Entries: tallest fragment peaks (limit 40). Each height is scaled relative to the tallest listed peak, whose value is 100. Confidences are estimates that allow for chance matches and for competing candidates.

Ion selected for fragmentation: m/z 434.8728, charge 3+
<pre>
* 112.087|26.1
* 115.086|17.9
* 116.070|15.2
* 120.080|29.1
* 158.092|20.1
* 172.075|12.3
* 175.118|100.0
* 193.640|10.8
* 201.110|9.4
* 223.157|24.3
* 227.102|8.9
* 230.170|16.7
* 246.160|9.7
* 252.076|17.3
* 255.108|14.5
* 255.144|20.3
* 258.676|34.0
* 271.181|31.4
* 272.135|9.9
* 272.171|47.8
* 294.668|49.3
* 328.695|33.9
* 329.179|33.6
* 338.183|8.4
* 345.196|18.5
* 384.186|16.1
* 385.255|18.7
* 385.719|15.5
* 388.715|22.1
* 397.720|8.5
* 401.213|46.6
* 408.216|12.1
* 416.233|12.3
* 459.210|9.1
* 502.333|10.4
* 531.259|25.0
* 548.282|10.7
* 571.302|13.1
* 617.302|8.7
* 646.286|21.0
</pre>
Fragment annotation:
112.09	R-17 immonium
120.08	F immonium
158.09	y1-17
175.12	y1
193.64	b1^2
201.11	y3^2
227.10	int. PE
230.17	cleaved tag
294.67	b3^2
329.18	b4-98^2
384.19	y3-17
401.21	y3
531.26	y4-17
548.28	y4
571.30	b3-17
617.30	y5-98
Suggested sequence: (tmt)-RSDS(ph)FPER
Probability correct: 98%
Precursor error: -0.2 ppm
Intensity explained: 49%
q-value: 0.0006
Residues the ladder does not order: S2-D3, P6-E7

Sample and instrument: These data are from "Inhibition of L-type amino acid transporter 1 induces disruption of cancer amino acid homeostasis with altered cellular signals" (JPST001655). Sample organism: Homo sapiens. Sample details: material: biliary tract cancer cells; strain: KKU-100; time: 15 min; extract: Fe(III)-IMAC phosphopeptide enrichment. The sample was digested using trypsin. Analysis was carried out on Q Exactive.